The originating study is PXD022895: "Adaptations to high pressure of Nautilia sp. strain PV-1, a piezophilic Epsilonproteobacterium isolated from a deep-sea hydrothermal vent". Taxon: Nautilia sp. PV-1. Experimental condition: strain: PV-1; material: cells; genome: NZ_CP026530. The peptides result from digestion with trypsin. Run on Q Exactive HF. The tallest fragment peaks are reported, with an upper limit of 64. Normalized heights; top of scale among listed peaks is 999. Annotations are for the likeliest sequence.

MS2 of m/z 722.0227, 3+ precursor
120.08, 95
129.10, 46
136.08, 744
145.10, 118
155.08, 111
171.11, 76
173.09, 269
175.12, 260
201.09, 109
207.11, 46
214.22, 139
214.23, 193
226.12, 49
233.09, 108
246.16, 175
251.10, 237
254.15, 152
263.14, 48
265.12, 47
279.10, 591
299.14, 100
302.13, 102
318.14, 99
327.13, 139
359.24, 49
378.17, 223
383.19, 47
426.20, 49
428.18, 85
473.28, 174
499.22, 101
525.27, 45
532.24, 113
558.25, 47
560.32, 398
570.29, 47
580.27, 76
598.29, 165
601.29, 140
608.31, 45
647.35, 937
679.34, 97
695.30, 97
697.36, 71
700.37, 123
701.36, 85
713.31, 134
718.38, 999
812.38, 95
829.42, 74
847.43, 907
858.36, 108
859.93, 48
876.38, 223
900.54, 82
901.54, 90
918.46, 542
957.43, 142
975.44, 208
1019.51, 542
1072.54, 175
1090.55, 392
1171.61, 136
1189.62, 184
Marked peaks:
175.12,y1
246.16,y2
359.24,y3
473.28,y4
560.32,y5
647.35,y6
718.38,y7
847.43,y8
918.46,y9
1019.51,y10
1090.55,y11
1189.62,y12
279.10,b2
378.17,b3
713.31,b6
876.38,b7
975.44,b8
700.37,y7-H2O
701.36,y7-NH3
829.42,y8-H2O
1072.54,y11-H2O
1171.61,y12-H2O
532.24,b5-H2O
695.30,b6-H2O
858.36,b7-H2O
957.43,b8-H2O
251.10,a2
145.10,int AT-CO
155.08,int AT-H2O
171.11,int VA
173.09,int AT
201.09,int AE
263.14,int YV
265.12,int TY
299.14,int YY-CO
302.13,int TAE
327.13,int YY
426.20,int YYV
428.18,int TYY
499.22,int ATYY
525.27,int YYVV
136.08,imm. Y
Candidates:
1) YDVATYYVVATAEASSNLAR (secure)
Mass error: -1.0 ppm
Explained intensity: 84%
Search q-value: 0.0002
Observed mass: 2163.046 Da
Order not shown by the fragments: Y1-D2, A4-Y6